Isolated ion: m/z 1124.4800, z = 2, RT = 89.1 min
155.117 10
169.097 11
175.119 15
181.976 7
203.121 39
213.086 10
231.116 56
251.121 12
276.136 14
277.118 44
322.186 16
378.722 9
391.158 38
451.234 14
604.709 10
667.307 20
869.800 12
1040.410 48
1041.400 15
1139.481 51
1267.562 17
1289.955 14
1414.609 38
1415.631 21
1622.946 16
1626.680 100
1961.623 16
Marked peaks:
175.119: y1
322.186: y2
451.234: y3
667.307: y5
1040.410: y8
1139.481: y9
1267.562: y10
1414.609: y11
1626.680: y13
231.116: b2
203.121: a2
213.086: PD internal
276.136: FQ internal
277.118: FE internal
391.158: FEN internal
Interpretation: VMFENPDFQVDEESEEFR as its M+1 isotope (0.85)
Mods: none | Elemental formula: C98H139N23O36S | Calculated mass: 2245.9474 Da | Intensity explained: 77% | From protein: Nucleolar protein 10 (NOL10, Q9BSC4) | Position in protein: 487-504 | Organism: Homo sapiens | Order not fixed by the main ion series: V1-M2, F3-N5, P6-D7, D11-E13, S14-E15

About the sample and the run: Source organism: Homo sapiens. The study measures proteins newly made in response to brain-derived neurotrophic factor by combining azidohomoalanine labelling and click-chemistry enrichment (BONCAT) with SILAC (BONLAC). These runs are HEK cell experiments, analysed as BONCAT-enriched and whole-lysate samples in forward and reverse (label swap) SILAC setups, each fractionated by HILIC. The sample: material: cultured cells; fraction: HILIC fraction 10. Digest: trypsin. How were the ions fragmented? By HCD.